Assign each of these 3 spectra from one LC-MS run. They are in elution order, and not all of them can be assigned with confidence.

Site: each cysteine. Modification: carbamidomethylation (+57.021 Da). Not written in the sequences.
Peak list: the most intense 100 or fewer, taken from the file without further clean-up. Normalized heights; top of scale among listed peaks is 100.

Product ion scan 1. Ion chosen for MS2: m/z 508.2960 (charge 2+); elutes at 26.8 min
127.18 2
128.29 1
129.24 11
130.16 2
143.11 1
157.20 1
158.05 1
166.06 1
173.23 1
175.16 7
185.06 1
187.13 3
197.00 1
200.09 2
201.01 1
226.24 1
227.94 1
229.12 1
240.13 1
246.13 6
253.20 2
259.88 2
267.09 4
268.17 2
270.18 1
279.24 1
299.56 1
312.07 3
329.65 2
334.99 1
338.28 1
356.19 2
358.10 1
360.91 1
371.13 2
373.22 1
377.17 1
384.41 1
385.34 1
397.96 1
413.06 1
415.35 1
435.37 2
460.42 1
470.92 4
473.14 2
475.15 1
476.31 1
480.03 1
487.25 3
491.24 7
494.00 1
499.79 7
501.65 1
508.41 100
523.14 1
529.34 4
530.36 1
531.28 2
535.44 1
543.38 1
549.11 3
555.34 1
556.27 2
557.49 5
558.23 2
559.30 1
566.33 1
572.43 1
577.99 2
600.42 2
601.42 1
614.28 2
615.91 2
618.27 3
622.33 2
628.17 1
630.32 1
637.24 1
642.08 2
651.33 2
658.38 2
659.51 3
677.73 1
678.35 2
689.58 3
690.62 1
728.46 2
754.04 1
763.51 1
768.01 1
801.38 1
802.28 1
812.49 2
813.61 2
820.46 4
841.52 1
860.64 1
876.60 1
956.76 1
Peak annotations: no assignments
Rank 1: no confident match

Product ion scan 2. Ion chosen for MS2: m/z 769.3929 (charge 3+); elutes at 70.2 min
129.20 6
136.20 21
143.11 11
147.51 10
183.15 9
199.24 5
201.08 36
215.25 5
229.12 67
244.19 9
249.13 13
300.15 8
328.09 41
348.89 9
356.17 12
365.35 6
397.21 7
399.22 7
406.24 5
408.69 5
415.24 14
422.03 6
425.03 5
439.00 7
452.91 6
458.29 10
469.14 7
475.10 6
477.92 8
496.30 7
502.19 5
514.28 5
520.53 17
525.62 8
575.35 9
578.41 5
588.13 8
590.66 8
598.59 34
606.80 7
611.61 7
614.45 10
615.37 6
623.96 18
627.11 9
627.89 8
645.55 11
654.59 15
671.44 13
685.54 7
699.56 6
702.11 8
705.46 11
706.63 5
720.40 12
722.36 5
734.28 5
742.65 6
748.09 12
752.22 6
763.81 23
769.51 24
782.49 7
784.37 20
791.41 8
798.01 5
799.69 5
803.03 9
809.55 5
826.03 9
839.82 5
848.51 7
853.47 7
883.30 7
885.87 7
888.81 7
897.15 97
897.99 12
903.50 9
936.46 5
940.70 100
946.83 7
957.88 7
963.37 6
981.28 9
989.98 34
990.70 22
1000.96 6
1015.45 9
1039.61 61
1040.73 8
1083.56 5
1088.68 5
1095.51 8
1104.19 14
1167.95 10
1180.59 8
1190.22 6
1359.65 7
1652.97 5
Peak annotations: 645.55 (y5), 784.37 (y14²⁺), 848.51 (y15²⁺ +E), 897.15 (y16²⁺ +P), 598.59 (y16³⁺), 940.70 (y17²⁺ +S), 989.98 (y18²⁺ +V), 1039.61 (y19²⁺ +V), 1104.19 (y20²⁺ +E), 229.12 (b2 +VE), 328.09 (b3 +V), 981.28 (y18-H2O²⁺), 496.30 (b5-H2O), 722.36 (b7-H2O), 201.08 (a2), 300.15 (a3), 763.81 (precursor-H2O³⁺), 136.20 (imm(Y))
Rank 1: VEVVSPEEYTGSVIGDLNSRR
Chance of being right: 90%
PTMs: none
Calculated monoisotopic mass: 2305.1550 Da
Precursor error: +0.8 ppm
Intensity explained: 47%

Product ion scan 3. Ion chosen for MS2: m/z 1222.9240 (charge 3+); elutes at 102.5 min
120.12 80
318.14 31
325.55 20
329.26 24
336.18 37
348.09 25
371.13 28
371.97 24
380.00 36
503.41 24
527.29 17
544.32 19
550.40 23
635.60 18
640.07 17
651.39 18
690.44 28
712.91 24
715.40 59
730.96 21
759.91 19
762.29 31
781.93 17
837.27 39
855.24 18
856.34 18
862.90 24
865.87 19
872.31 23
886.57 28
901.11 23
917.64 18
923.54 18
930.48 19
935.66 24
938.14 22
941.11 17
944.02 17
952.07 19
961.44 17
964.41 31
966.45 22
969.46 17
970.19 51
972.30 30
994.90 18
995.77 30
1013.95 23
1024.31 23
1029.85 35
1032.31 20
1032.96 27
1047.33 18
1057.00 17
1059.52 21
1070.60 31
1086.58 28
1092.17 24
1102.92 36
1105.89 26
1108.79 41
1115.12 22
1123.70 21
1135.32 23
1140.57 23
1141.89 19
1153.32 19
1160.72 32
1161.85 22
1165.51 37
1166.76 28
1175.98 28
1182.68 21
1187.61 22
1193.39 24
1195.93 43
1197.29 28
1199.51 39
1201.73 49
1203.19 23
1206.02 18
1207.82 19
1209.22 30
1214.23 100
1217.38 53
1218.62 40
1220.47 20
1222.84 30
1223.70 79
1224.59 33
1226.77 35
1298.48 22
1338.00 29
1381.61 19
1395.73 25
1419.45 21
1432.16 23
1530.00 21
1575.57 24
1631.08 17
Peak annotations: no assignments
Rank 1: none found

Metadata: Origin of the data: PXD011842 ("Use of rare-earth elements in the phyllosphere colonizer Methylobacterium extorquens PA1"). The sample originates from Methylorubrum extorquens PA1. Recorded for this sample: strain: PA1; material: bacterial cells. The protein sample was treated with trypsin for digestion. Setup: Orbitrap Fusion, HCD. Low-resolution MS/MS; allow 0.5 m/z on fragment masses.